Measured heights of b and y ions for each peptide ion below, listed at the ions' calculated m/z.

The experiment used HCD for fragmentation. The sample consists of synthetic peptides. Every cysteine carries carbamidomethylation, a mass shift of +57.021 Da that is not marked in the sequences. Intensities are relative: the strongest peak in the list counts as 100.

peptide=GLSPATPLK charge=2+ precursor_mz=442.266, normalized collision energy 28
313.70 | 100% (y6(2+))
626.39 | 96% (y6)
713.42 | 76% (y7)
171.11 | 56% (b2)
357.25 | 37% (y3)
357.21 | 36% (y7(2+))
529.33 | 31% (y5)
147.11 | 26% (y1)
258.14 | 20% (b3)
458.30 | 20% (y4)
260.20 | 7% (y2)
624.34 | 5% (b7)
737.42 | 3% (b8)

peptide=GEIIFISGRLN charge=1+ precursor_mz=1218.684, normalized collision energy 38
300.16 | 100% (b3)
413.24 | 39% (b4)
973.55 | 22% (b9)
187.07 | 20% (b2)
560.31 | 20% (b5)
1032.62 | 5% (y9)
246.14 | 4% (y2)
673.39 | 4% (b6)
459.27 | 3% (y4)
659.38 | 3% (y6)
1086.63 | 3% (b10)
133.06 | 2% (y1)
546.30 | 2% (y5)
806.45 | 2% (y7)
402.25 | 1% (y3)

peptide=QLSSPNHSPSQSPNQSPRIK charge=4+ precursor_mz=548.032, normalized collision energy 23
591.97 | 100% (y16(3+))
649.99 | 69% (y18(3+))
669.86 | 40% (y12(2+))
620.98 | 25% (y17(3+))
470.27 | 12% (y8(2+))
713.38 | 10% (y13(2+))
242.15 | 8% (b2)
513.79 | 8% (y9(2+))
426.20 | 6% (b8(2+))
446.91 | 6% (y12(3+))
577.82 | 6% (y10(2+))
687.69 | 6% (y19(3+))
513.35 | 4% (y4)
521.61 | 4% (y14(3+))
559.62 | 4% (y15(3+))
600.38 | 4% (y5)
147.11 | 2% (y1)
475.92 | 2% (y13(3+))

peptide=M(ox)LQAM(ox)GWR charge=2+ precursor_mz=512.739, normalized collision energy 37
636.29 | 100% (y5)
764.35 | 95% (y6)
418.22 | 90% (y3)
175.12 | 58% (y1)
261.13 | 45% (b2)
565.26 | 40% (y4)
389.19 | 38% (b3)
877.43 | 22% (y7)
361.20 | 15% (y2)

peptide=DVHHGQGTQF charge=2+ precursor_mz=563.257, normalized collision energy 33
352.16 | 100% (b3)
674.30 | 97% (b6)
166.09 | 95% (y1)
366.16 | 85% (b7(2+))
731.32 | 79% (b7)
489.22 | 72% (b4)
832.37 | 67% (b8)
480.72 | 64% (b9(2+))
416.69 | 54% (b8(2+))
546.24 | 46% (b5)
337.65 | 36% (b6(2+))
960.43 | 36% (b9)
294.14 | 33% (y2)
215.10 | 23% (b2)

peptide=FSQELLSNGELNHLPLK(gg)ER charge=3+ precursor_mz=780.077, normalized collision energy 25
810.93 | 100% (y13(2+))
867.47 | 93% (y14(2+))
924.01 | 53% (y15(2+))
756.44 | 48% (y5)
988.53 | 47% (y16(2+))
767.41 | 29% (y12(2+))
492.21 | 21% (b4)
605.29 | 16% (b5)
710.39 | 13% (y11(2+))
235.11 | 11% (b2)
869.52 | 11% (y6)
1052.56 | 11% (y17(2+))
1096.08 | 11% (y18(2+))
363.17 | 8% (b3)
718.38 | 8% (b6)
1006.58 | 7% (y7)
304.16 | 6% (y2)
175.12 | 5% (y1)
1120.62 | 4% (y8)
617.36 | 3% (y9(2+))
659.38 | 3% (y4)
681.88 | 3% (y10(2+))
805.41 | 3% (b7)

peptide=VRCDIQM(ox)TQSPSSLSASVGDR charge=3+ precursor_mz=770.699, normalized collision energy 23
1075.54 | 100% (y11)
538.27 | 83% (y11(2+))
618.28 | 71% (b10(2+))
691.34 | 59% (y7)
1162.57 | 51% (y12)
1235.55 | 37% (b10)
581.79 | 32% (y12(2+))
772.38 | 27% (b6)
604.30 | 24% (y6)
1148.52 | 24% (b9)
574.76 | 22% (b9(2+))
644.32 | 20% (b5)
919.41 | 20% (b7)
460.21 | 17% (b7(2+))
533.27 | 17% (y5)
804.42 | 17% (y8)
891.45 | 17% (y9)
347.17 | 15% (y3)
510.73 | 15% (b8(2+))
978.49 | 15% (y10)
1020.46 | 12% (b8)
753.84 | 10% (b13(2+))
446.24 | 7% (y4)
696.34 | 7% (y14(2+))
1290.63 | 7% (y13)
175.12 | 5% (y1)
386.69 | 5% (b6(2+))
531.23 | 5% (b4)
645.82 | 5% (y13(2+))
710.32 | 5% (b12(2+))
810.38 | 5% (b14(2+))
853.90 | 5% (b15(2+))
256.18 | 2% (b2)
666.81 | 2% (b11(2+))
833.89 | 2% (y16(2+))
1391.68 | 2% (y14)

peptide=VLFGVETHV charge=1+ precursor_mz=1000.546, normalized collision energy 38
255.15 | 100% (y2)
213.16 | 39% (b2)
356.19 | 30% (y3)
417.25 | 30% (b4)
485.24 | 11% (y4)
788.39 | 6% (y7)
360.23 | 5% (b3)
641.33 | 5% (y6)
516.32 | 3% (b5)
584.30 | 3% (y5)

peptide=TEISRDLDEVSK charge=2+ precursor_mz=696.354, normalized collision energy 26
234.14 | 100% (y2)
930.45 | 98% (b8)
1158.56 | 84% (b10)
1059.50 | 78% (b9)
462.26 | 66% (y4)
581.31 | 43% (y10(2+))
1245.60 | 38% (b11)
147.11 | 37% (y1)
333.21 | 33% (y3)
231.10 | 22% (b2)
530.25 | 22% (b9(2+))
702.34 | 19% (b6)
690.37 | 16% (y6)
587.31 | 5% (b5)
577.28 | 4% (y5)
623.30 | 4% (b11(2+))

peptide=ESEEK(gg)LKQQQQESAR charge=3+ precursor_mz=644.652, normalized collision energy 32
590.29 | 100% (y5)
608.33 | 96% (y10(2+))
551.78 | 92% (y9(2+))
729.39 | 88% (y11(2+))
718.35 | 80% (y6)
462.23 | 68% (y4)
846.41 | 60% (y7)
974.47 | 58% (y8)
793.92 | 57% (y12(2+))
858.44 | 43% (y13(2+))
333.19 | 42% (y3)
901.95 | 23% (y14(2+))
217.08 | 22% (b2)
1102.56 | 18% (y9)
543.77 | 15% (b8(2+))
175.12 | 14% (y1)
830.39 | 13% (b6)
1215.64 | 11% (y10)
423.71 | 8% (y7(2+))
1086.54 | 8% (b8)
246.16 | 6% (y2)
346.12 | 6% (b3)
487.74 | 6% (y8(2+))
717.30 | 6% (b5)
607.80 | 5% (b9(2+))
475.17 | 4% (b4)